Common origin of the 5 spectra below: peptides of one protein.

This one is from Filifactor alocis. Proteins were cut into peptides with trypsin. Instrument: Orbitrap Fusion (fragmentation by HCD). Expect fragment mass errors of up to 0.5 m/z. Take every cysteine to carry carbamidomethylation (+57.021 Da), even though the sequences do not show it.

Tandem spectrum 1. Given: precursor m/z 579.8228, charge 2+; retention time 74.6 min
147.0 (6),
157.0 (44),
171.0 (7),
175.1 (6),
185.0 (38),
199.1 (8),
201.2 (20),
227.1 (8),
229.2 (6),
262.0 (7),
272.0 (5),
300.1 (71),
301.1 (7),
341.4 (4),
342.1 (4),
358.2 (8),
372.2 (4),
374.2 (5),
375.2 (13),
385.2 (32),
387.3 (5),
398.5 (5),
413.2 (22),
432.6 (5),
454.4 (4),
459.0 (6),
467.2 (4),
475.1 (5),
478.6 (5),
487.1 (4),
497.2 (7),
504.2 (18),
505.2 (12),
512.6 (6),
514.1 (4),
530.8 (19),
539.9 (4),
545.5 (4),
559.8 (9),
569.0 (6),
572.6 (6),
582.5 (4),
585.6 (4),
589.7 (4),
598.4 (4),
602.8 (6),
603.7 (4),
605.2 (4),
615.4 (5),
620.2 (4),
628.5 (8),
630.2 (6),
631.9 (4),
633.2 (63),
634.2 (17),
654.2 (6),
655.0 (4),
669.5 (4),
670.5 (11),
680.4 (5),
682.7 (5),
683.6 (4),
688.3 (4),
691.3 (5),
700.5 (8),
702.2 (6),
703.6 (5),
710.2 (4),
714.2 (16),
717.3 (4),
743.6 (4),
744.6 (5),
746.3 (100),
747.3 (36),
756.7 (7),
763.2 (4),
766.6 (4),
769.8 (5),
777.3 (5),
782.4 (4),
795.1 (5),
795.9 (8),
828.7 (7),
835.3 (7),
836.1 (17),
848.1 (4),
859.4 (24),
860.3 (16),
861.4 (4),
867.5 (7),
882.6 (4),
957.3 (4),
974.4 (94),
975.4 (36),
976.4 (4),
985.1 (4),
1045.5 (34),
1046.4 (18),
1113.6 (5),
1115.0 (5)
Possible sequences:
* IADIIEEISR: 0.99
Fragment annotation: 157.0 -> a2+ or y1-H2O+ | 175.1 -> y1+ | 185.0 -> b2+ | 262.0 -> y2+ | 272.0 -> a3+ | 300.1 -> b3+ | 358.2 -> y3-NH3+ | 375.2 -> y3+ | 385.2 -> a4+ | 413.2 -> b4+ | 504.2 -> y4+ | 633.2 -> y5+ | 634.2 -> y5+ 13C | 746.3 -> y6+ | 747.3 -> y6+ 13C | 859.4 -> y7+ | 860.3 -> y7+ 13C | 974.4 -> y8+ | 975.4 -> y8+ 13C | 1045.5 -> y9+ | 1046.4 -> y9+ 13C

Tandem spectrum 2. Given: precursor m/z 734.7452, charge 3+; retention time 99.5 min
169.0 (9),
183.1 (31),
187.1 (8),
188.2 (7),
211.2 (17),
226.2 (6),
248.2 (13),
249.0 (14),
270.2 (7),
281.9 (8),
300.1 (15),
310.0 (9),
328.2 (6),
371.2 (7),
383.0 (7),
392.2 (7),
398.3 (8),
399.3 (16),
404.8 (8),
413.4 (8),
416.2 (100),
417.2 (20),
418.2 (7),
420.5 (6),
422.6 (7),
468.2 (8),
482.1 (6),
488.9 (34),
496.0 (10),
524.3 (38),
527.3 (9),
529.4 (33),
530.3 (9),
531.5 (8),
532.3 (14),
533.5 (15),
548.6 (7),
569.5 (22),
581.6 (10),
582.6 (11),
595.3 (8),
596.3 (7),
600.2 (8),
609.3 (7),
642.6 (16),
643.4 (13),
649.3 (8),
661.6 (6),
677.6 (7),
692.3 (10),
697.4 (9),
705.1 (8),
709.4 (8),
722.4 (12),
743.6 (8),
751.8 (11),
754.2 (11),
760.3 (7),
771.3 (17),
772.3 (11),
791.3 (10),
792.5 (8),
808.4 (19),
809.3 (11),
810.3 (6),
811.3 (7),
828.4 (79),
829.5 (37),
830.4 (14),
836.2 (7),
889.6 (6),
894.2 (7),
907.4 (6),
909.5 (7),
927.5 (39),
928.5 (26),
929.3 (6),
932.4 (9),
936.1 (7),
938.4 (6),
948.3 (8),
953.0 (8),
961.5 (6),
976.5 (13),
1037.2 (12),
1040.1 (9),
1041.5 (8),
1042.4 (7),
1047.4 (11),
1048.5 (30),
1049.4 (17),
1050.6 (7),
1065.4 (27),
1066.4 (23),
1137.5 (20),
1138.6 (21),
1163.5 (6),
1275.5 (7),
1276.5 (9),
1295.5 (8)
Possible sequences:
* IYGFNNVVSAPIVGEIIPATK: 0.99
Fragment annotation: 248.2 -> y2+ | 249.0 -> a2+ | 416.2 -> y4+ | 417.2 -> y4+ 13C | 524.3 -> b10-H2O++ | 529.4 -> y5+ | 530.3 -> y5+ 13C | 533.5 -> b10++ | 569.5 -> y11++ | 581.6 -> b11++ | 595.3 -> b5+ | 642.6 -> y6+ | 692.3 -> b6-NH3+ | 709.4 -> b6+ | 771.3 -> y7+ | 772.3 -> y7+ 13C | 791.3 -> b7-NH3+ | 808.4 -> b7+ | 809.3 -> b7+ 13C | 828.4 -> y8+ | 829.5 -> y8+ 13C | 907.4 -> b8+ | 909.5 -> y9-H2O+ | 927.5 -> y9+ | 928.5 -> y9+ 13C | 976.5 -> b9-H2O+ | 1065.4 -> b10+ | 1066.4 -> b10+ 13C | 1137.5 -> y11+ | 1275.5 -> b12+

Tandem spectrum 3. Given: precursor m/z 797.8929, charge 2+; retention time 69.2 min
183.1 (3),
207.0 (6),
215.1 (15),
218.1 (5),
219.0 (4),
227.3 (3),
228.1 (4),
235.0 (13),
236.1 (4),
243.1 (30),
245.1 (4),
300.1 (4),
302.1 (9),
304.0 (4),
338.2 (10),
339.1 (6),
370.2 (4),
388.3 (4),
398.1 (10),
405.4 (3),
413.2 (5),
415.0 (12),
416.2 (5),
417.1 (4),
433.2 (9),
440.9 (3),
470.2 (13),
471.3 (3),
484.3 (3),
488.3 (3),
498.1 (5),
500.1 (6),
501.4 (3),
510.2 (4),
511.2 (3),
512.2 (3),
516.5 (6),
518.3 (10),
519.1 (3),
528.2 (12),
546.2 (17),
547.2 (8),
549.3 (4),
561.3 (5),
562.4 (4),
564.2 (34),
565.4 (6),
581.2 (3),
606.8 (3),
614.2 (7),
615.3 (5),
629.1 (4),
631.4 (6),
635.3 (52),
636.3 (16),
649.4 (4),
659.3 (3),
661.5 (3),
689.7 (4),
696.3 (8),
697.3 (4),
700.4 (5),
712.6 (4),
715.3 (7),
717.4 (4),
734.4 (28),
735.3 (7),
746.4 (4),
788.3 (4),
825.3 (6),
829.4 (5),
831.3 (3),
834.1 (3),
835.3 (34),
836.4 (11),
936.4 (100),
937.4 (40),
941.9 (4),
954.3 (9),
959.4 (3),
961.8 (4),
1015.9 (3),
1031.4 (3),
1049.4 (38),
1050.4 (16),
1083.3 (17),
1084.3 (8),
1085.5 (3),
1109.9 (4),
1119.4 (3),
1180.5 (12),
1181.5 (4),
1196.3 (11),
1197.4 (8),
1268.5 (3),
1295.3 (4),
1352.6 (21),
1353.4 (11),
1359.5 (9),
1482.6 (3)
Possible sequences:
* IEGDMITTVAPEYR: 0.99
Fragment annotation: 215.1 -> a2+ | 243.1 -> b2+ | 300.1 -> b3+ | 338.2 -> y2+ | 398.1 -> b4-NH3+ | 415.0 -> b4+ | 528.2 -> b5-H2O+ | 546.2 -> b5+ | 564.2 -> y4+ | 565.4 -> y4+ 13C | 635.3 -> y5+ | 636.3 -> y5+ 13C | 659.3 -> b6+ | 717.4 -> y6-NH3+ | 734.4 -> y6+ | 735.3 -> y6+ 13C | 835.3 -> y7+ | 836.4 -> y7+ 13C | 936.4 -> y8+ | 937.4 -> y8+ 13C | 1031.4 -> b10+ | 1049.4 -> y9+ | 1050.4 -> y9+ 13C | 1180.5 -> y10+ | 1181.5 -> y10+ 13C | 1352.6 -> y12+

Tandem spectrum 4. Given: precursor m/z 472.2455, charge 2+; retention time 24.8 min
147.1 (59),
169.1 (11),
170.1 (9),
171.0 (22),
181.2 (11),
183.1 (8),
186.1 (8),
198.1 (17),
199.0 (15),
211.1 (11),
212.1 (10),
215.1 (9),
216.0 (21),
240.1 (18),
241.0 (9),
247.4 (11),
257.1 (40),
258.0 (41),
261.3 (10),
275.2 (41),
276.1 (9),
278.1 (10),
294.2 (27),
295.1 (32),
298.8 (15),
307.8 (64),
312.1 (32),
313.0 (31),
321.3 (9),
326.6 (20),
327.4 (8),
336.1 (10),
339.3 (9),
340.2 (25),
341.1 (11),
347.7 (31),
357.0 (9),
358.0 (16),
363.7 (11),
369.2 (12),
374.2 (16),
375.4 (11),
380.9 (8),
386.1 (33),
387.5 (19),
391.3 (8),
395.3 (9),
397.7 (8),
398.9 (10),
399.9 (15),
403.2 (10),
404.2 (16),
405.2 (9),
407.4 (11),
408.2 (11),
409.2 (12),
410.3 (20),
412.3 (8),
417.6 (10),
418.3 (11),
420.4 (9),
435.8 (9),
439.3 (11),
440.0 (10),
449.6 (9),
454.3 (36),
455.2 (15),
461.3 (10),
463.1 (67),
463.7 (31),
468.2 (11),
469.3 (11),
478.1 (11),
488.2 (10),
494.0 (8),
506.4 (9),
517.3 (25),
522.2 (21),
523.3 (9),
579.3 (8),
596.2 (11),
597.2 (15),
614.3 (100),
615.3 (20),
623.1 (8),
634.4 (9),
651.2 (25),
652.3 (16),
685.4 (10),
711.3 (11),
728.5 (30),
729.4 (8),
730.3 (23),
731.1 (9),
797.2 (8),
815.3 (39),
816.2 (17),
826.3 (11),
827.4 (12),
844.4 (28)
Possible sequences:
* QSNPLEQK: 0.99
Fragment annotation: 147.1 -> y1+ | 198.1 -> b2-H2O+ | 216.0 -> b2+ | 257.1 -> y2-H2O+ | 275.2 -> y2+ | 307.8 -> y5++ | 312.1 -> b3-H2O+ | 404.2 -> y3+ | 463.1 -> p-H2O++ | 517.3 -> y4+ | 522.2 -> b5-H2O+ | 523.3 -> b5-H2O+ 13C | 614.3 -> y5+ | 615.3 -> y5+ 13C | 651.2 -> b6-H2O+ | 728.5 -> y6+ | 729.4 -> y6+ 13C | 815.3 -> y7+ | 816.2 -> y7+ 13C

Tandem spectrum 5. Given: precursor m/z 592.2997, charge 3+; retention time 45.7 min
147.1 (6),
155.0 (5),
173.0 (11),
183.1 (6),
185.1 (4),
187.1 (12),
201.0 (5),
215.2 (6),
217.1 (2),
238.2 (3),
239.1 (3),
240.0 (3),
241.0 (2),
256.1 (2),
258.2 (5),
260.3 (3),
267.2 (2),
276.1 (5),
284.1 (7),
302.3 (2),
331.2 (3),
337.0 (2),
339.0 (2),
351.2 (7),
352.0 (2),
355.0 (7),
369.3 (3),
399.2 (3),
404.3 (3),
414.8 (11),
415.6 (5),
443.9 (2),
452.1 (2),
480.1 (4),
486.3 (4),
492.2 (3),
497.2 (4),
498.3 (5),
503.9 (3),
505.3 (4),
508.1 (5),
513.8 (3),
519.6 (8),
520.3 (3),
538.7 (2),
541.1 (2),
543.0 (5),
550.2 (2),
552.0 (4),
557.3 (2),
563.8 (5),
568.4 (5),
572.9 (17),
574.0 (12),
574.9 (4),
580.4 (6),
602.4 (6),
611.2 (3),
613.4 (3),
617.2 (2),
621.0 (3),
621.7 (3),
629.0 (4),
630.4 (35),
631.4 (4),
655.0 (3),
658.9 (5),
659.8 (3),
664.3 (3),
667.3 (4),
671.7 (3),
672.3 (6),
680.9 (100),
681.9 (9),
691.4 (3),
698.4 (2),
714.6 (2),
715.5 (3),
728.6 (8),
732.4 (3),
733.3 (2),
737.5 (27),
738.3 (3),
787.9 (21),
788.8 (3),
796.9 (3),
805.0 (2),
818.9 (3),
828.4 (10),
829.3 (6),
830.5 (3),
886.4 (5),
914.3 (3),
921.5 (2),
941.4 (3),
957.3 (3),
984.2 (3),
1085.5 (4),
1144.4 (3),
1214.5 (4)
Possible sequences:
* EATLTDEEVNRIQEK: 0.99
Fragment annotation: 147.1 -> y1+ | 173.0 -> a2+ | 201.0 -> b2+ | 276.1 -> y2+ | 404.3 -> y3+ | 572.9 -> y9++ | 630.4 -> y10++ | 680.9 -> y11++ | 728.6 -> y12-H2O++ or y12-NH3++ | 737.5 -> y12++ | 787.9 -> y13++ | 886.4 -> y7+

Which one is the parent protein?
Phenylalanine--tRNA ligase beta subunit (pheT, D6GSI8).

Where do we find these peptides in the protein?
IEGDMITTVAPEYR (443-456), IADIIEEISR (462-471), IYGFNNVVSAPIVGEIIPATK (472-492), QSNPLEQK (588-595), EATLTDEEVNRIQEK (762-776).

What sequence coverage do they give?
Out of 790 residues, 68; that is 9%.